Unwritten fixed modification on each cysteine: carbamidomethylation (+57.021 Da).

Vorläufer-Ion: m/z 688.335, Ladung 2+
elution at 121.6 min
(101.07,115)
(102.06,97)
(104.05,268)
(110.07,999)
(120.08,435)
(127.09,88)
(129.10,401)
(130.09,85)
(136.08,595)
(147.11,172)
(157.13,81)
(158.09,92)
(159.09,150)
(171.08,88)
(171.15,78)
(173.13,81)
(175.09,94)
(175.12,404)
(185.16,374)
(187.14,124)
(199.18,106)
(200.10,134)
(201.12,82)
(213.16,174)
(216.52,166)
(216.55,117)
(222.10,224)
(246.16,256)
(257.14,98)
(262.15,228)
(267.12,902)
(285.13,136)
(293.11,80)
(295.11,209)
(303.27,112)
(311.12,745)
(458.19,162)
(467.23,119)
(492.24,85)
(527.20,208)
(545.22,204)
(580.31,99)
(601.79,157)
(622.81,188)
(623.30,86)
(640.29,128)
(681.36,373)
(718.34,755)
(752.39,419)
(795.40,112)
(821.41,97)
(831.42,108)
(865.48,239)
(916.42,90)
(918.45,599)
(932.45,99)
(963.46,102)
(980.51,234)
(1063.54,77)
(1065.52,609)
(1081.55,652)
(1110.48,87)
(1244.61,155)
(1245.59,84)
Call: MYTDLATIYER (almost certain, 99%)
Chemical formula: C61H94N14O20S
Intensity explained: 34%
Cleavages seen: 9 of 10
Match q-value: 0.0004
Observed mass: 1374.655 Da
Peptide ends: one end was not made by the enzyme
Identified fragments: 102.06 -> immonium E; 104.05 -> immonium M; 136.08 -> immonium Y; 158.09 -> y1-NH3; 175.12 -> y1; 267.12 -> a2; 295.11 -> b2; 467.23 -> y3; 580.31 -> y4; 622.81 -> y10++; 681.36 -> y5; 752.39 -> y6; 865.48 -> y7; 980.51 -> y8; 1063.54 -> y9-H2O; 1081.55 -> y9; 1244.61 -> y10

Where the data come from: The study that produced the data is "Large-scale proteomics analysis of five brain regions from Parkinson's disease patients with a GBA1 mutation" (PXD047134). Source species: Homo sapiens. Sample conditions: material: brain tissue; clinical group: control. Cleaved with trypsin. MS instrument: Q Exactive HF | fragmentation: HCD.